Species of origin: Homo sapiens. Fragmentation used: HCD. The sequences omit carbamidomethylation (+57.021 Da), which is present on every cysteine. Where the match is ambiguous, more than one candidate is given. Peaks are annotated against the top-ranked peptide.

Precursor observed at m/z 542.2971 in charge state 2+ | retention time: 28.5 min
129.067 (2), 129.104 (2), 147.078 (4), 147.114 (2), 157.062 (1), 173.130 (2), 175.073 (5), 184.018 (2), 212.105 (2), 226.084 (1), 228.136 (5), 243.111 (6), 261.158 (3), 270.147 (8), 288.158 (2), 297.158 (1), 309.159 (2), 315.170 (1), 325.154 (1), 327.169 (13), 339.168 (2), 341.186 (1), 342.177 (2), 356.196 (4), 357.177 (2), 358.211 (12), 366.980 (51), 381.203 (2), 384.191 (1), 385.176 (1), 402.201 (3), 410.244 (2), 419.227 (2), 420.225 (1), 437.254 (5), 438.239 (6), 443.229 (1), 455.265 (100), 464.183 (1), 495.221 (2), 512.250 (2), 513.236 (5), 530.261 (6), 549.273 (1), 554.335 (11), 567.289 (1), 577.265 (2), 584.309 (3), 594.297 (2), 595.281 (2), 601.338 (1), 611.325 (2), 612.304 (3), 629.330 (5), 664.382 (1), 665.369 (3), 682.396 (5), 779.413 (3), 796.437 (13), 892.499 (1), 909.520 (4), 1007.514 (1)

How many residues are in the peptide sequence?
A total of 10 residues.

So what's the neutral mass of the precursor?
M = (m/z − 1.00728) × 2 = 1082.580 Da.

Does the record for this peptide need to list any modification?
No, none.

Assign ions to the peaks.
y_1-H2O	129.10
a_2	147.08
y_1	147.11
b_2-H2O	157.06
b_2	175.07
internal PN	212.11
internal LN	228.14
internal NQ	243.11
y_2	261.16
b_3-H2O	270.15
b_3	288.16
internal SLN-H2O	297.16
internal PPN	309.16
internal SLN	315.17
y_3-NH3	341.19
internal NQV	342.18
internal LNQ	356.20
y_3	358.21
b_4-H2O	384.19
b_4-NH3	385.18
b_4	402.20
y_4-H2O	437.25
y_4-NH3	438.24
internal SLNQ	443.23
y_4	455.27
b_5-H2O	512.25
b_5-NH3	513.24
b_5	530.26
y_5	554.34
a_6	601.34
b_6-H2O	611.33
b_6-NH3	612.30
b_6	629.33
y_6-NH3	665.37
y_6	682.40
y_7-NH3	779.41
y_7	796.44
y_8-NH3	892.50
y_8	909.52

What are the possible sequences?
1. SSLNQVPPNK, almost certain

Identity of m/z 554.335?
Assignment for m/z 554.335: y_5, i.e. the last 5 residues (VPPNK), charge 1+.